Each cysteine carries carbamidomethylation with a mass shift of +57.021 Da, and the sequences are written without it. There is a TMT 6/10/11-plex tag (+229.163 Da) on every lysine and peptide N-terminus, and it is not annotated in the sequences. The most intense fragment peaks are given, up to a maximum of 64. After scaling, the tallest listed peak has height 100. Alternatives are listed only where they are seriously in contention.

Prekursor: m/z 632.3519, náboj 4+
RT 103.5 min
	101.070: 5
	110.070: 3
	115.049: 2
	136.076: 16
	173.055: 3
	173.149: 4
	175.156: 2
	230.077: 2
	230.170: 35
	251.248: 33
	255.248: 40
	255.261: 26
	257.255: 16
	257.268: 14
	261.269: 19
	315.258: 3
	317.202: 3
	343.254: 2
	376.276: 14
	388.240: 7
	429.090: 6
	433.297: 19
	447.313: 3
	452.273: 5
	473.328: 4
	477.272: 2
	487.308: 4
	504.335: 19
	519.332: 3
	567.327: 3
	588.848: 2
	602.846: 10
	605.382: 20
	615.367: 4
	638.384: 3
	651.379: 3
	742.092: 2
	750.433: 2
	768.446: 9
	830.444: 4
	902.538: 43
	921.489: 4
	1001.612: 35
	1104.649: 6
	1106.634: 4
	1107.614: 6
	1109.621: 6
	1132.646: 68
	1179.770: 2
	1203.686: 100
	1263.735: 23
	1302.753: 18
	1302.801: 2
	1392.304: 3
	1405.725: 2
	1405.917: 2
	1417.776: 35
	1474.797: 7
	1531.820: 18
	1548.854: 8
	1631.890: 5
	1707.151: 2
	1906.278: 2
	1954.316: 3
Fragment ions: imm(Q) (101.070) | internal GG (115.049) | imm(Y) (136.076) | internal DG (173.055) | internal DGG (230.077) | cleaved tag (230.170) | y1 (376.276) | y2 (433.297) | y3-NH3 (487.308) | y3 (504.335) | y4 (605.382) | y5-H2O (750.433) | y5 (768.446) | b12 2+ (830.444) | b4 (902.538) | b5 (1001.612) | a6 (1104.649) | y9 (1109.621) | b6 (1132.646) | b7 (1203.686) | b8 (1302.753) | b9 (1417.776) | b10 (1474.797) | b11 (1531.820)
Interpretation: KEADVMAVDGGQVYTAGK (99%)
Modifications: only the fixed ones
Elemental formula: C102[13C]12H187N24[15N]3O34S
Monoisotopic mass: 2525.3768 Da
Mass error: +0.7 ppm
Cleavages seen: 14 of 17
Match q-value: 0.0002
From protein: Serotransferrin (A0A3Q2DRA0)
Location: 386-403
Organism: Cyprinodon variegatus
Observed mass: 2525.378 Da

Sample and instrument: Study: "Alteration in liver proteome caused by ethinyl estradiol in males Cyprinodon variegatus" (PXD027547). Species: Cyprinodon variegatus. Experimental condition: run type: fraction series; material: liver; sex: male; TMT mix: 5 ethinyl estradiol 100 ng/L pools and 5 solvent control (DMSO) pools; time: 7 days exposure. Digestion: trypsin. Measurements were performed with LTQ Orbitrap Elite as the instrument.